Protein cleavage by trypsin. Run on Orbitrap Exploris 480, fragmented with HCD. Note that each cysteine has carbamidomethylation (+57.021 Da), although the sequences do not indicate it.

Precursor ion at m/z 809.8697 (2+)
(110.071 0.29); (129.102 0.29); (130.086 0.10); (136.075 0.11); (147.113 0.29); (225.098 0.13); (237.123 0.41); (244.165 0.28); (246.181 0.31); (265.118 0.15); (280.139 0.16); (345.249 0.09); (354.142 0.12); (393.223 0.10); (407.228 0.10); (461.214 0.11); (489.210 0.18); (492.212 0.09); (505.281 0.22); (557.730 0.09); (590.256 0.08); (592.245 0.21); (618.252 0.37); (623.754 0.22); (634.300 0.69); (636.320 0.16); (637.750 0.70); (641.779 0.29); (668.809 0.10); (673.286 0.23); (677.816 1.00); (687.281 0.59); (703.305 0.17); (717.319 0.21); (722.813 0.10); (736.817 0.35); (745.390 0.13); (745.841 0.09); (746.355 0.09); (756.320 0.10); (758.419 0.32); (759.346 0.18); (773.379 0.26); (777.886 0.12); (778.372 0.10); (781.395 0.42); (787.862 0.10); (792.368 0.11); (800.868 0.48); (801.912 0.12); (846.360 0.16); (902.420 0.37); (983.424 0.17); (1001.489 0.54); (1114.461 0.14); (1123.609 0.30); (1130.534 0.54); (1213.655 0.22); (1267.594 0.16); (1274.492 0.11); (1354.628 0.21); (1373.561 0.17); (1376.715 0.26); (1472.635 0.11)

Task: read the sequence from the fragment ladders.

The 2+ precursor ion, m/z 809.8697, has neutral mass 1617.725 Da.

Reading the y ions from the C-terminus, with water plus a proton (19.018) as the start:
y1 147.113: +128.095 = K
y2 246.181: +99.068 = V
y3 345.249: +99.068 = V
y4 505.281: +160.032 = C(+57.02)
y5 636.320: +131.039 = M
y6 773.379: +137.059 = H
y7 902.420: +129.041 = E
y8 1001.489: +99.069 = V
y9 1130.534: +129.045 = E
y10 1267.594: +137.060 = H
y11 1354.628: +87.034 = S
Intact peptide (MH+) less the final y ion: 264.10 = perhaps T + Y (order unknown)

We read the b series from the N-terminus, starting from a proton (1.007):
b2 265.118: +264.111 = perhaps T + Y (order unknown)
b4 489.210: +224.092 = perhaps H + S (order unknown)
b5 618.252: +129.042 = E
b6 717.319: +99.067 = V
b7 846.360: +129.041 = E
b8 983.424: +137.064 = H
b9 1114.461: +131.037 = M
b10 1274.492: +160.031 = C(+57.02)
b11 1373.561: +99.069 = V
b12 1472.635: +99.074 = V
Delta (MH+ - H2O - last b): 128.09 = K

So far the sequence reads [264.111]SHEVEHMCVVK, with masses in place of the unread parts.

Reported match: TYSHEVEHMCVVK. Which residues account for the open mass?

Gap 264.111 -> TY (264.111)
Peptide mass: 1617.728 Da (calculated).

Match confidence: 0.99
Fragment ions: 677.816 [y11++]; 637.750 [b10++]; 634.300 [y10++]; 687.281 [b11++]; 1130.534 [y9]; 1001.489 [y8]; 800.868 [prec-H2O++]; 237.123 [a2]; 618.252 [b5]; 902.420 [y7]; 736.817 [b12++]; 246.181 [y2]; 147.113 [y1]; 129.102 [y1-H2O]; 110.071 [immonium H]; 773.379 [y6]; 505.281 [y4]; 717.319 [b6]; 1354.628 [y11]; 759.346 [y12++]; 489.210 [b4]; 1373.561 [b11]; 983.424 [b8]; 636.320 [y5]; 846.360 [b7]; 1267.594 [y10]; 265.118 [b2]; 1114.461 [b9]; 225.098 [SH internal]; 354.142 [SHE internal]; 1472.635 [b12]; 461.214 [a4]; 1274.492 [b10]; 136.075 [immonium Y]; 668.809 [y11-H2O++]; 130.086 [y1-NH3]; 557.730 [b9++]; 345.249 [y3]; 492.212 [b8++]; 590.256 [a5]